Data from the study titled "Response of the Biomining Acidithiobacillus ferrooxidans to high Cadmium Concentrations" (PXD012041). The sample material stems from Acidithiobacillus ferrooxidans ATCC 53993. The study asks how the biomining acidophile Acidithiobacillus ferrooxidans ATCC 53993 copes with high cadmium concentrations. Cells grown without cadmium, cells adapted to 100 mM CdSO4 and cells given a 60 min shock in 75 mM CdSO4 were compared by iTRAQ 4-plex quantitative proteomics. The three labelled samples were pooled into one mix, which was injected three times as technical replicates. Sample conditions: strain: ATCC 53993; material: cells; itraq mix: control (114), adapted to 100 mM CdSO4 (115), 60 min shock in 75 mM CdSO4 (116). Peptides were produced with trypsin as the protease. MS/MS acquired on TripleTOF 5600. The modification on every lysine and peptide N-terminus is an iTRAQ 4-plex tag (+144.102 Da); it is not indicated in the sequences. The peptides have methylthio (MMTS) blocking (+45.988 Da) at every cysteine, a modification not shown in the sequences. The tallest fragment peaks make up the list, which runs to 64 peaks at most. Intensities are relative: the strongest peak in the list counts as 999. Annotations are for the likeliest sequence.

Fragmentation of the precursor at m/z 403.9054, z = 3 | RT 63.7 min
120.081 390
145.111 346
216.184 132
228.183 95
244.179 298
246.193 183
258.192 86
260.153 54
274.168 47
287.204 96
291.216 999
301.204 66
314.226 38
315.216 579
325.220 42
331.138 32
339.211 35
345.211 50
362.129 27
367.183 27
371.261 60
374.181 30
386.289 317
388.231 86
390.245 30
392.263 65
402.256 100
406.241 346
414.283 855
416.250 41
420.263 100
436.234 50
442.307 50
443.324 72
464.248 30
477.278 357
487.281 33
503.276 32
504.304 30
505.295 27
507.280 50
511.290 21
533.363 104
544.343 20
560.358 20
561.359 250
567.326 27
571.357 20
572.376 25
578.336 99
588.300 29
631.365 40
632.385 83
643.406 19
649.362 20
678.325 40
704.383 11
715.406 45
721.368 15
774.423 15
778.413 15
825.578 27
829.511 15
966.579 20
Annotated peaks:
- imm. F, 120.081
- whole tag, 145.111
- a1, 216.184
- b1, 244.179
- y1, 291.216
- b2, 315.216
- a3, 386.289
- y2-H2O, 388.231
- y2, 406.241
- b3, 414.283
- y3, 477.278
- b4, 561.359
- y4, 578.336
- y5-H2O, 631.365
- b5, 632.385
- y5, 649.362
- y6-H2O, 778.413
ID: VAVFATADK
Confidence: 0.99
Mods: only the fixed ones; Calculated monoisotopic mass: 1208.7009 Da; Precursor neutral mass: 1208.694 Da; Residues whose order the peaks leave open: none